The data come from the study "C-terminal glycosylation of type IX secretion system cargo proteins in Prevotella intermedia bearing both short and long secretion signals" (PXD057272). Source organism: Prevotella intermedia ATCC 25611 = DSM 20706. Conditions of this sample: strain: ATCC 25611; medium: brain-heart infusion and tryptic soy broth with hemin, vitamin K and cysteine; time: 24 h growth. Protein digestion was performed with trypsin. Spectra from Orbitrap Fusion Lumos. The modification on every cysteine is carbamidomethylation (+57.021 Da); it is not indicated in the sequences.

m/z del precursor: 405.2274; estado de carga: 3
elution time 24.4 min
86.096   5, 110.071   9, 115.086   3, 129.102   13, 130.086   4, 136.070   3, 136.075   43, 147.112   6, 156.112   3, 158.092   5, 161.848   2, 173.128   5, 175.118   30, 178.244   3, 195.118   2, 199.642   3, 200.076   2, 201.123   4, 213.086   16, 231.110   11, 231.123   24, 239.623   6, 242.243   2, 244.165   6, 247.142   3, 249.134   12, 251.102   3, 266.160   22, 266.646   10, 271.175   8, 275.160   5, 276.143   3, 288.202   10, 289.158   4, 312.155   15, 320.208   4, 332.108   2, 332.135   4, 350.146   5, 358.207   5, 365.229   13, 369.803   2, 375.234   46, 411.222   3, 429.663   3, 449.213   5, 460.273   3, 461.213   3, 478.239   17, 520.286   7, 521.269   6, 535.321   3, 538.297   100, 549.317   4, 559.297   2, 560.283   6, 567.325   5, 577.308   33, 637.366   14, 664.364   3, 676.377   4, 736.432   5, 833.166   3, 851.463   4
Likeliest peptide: KHPDVVYSLR, 99%
Mass error: -0.9 ppm
Bonds covered: 8 of 9
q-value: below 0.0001
Annotated peaks:
immonium L/I	86.096
immonium H	110.071
immonium Y	136.075
y1-NH3	158.092
internal SL-CO	173.128
y1	175.118
internal SL	201.123
internal PD	213.086
b4-NH3++	231.110
b4++	239.623
b2-NH3	249.134
internal YS	251.102
b2	266.160
y2-NH3	271.175
y2	288.202
b5++	289.158
internal PDV	312.155
internal HPD	350.146
y3-NH3	358.207
y3	375.234
b7-H2O++	411.222
internal HPDV	449.213
b4-NH3	461.213
b4	478.239
b9++	520.286
y4-NH3	521.269
y4	538.297
a5	549.317
b5-H2O	559.297
b5-NH3	560.283
b5	577.308
y5	637.366
b6	676.377
y6	736.432
y7	851.463